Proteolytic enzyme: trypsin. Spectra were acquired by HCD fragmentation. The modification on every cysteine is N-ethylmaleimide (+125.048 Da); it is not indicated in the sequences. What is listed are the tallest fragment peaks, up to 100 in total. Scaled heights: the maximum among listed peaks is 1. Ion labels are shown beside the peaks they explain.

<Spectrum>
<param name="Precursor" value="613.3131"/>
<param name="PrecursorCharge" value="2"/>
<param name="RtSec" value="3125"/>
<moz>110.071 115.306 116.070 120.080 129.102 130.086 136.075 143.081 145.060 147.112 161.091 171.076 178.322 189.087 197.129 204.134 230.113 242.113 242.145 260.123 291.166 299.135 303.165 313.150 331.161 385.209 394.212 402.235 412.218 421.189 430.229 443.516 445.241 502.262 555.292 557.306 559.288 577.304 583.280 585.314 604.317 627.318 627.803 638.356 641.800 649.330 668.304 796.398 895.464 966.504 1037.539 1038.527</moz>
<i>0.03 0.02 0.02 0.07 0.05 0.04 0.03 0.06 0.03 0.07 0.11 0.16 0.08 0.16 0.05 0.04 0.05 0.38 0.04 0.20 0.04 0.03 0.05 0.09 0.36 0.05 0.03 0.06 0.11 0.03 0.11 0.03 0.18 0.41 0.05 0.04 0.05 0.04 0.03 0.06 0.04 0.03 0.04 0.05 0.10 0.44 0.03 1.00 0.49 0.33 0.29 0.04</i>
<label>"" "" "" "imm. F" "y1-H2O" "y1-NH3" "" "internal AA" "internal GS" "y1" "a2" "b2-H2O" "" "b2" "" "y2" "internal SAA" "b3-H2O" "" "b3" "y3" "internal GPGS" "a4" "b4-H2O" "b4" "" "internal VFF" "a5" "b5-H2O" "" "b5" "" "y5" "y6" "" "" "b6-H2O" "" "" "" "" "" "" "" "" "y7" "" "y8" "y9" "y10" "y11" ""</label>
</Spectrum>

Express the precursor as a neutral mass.
Evaluating 2 × (m/z − 1.00728) gives 1224.612 Da.

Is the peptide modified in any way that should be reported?
No, none to report.

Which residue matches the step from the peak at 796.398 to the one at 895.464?
The difference is 99.066, which corresponds to valine (V), residue mass 99.068.

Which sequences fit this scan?
TSAAVFFGPGSGK
Est. probability: 0.99
Alternative assignments: -

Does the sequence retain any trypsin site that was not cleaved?
Zero.

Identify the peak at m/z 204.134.
At m/z 204.134 the ion is y2, which denotes the last 2 residues (GK), charge 1+.

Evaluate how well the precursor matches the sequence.
m/z calculated: 613.3142. Resulting error: -1.8 ppm.